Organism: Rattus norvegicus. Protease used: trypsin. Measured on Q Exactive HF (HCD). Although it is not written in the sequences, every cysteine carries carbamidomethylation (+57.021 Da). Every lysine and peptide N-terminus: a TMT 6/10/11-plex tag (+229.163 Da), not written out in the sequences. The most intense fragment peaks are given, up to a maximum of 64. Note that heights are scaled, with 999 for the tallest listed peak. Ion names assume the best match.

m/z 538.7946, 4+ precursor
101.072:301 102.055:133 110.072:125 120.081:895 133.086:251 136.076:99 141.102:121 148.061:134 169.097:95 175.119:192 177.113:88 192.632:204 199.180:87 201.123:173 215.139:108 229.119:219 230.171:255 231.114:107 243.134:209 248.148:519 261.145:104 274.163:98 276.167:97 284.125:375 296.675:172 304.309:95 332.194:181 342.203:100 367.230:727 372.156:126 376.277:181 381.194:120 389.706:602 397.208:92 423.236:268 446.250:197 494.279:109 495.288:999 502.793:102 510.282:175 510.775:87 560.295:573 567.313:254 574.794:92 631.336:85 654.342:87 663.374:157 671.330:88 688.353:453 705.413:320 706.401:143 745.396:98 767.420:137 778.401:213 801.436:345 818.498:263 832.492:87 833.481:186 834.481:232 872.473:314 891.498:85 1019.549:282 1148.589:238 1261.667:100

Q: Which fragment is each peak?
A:
ion	m/z
y(1) +R	175.12
y(2) +T	276.17
y(3) +F	423.24
y(4) +H	560.30
y(5) +Q	688.35
y(6) +L	801.44
y(7) +A	872.47
y(8) +F	1019.55
y(8)^2	510.28
y(9) +E	1148.59
y(9)^2	574.79
y(10) +L	1261.67
y(10)^2	631.34
y(12)^2 +DL	745.40
b(1) +H	367.23
b(2) +Q	495.29
b(2)^2	248.15
b(3)^2 +P	296.68
b(4) +A	663.37
b(4)^2	332.19
b(5) +D	778.40
b(5)^2	389.71
b(6) +L	891.50
b(6)^2	446.25
b(7)^2 +L	502.79
b(8)^2 +E	567.31
y(5)-NH3	671.33
b(5)-NH3^2	381.19
b(7)-NH3^2	494.28
internal-PA-CO	141.10
internal-PA	169.10
internal-DL-CO	201.12
internal-LE-CO	215.14
internal-DL	229.12
internal-LE	243.13
internal-PAD	284.13
internal-DLL	342.20
internal-PADL	397.21
imm(Q)	101.07
imm(E)	102.06
imm(H)	110.07
imm(F)	120.08
tag ion	230.17

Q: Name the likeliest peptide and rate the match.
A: HQPADLLEFALQHFTR
Assignment confidence: almost certain, 99%

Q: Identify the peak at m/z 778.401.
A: At m/z 778.401 the ion is b(5), which denotes the first 5 residues (HQPAD), charge 1+.

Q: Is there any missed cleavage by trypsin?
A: None present.

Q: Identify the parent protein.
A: cAMP-dependent protein kinase type II-beta regulatory subunit (Prkar2b, P12369), residues 23 to 38.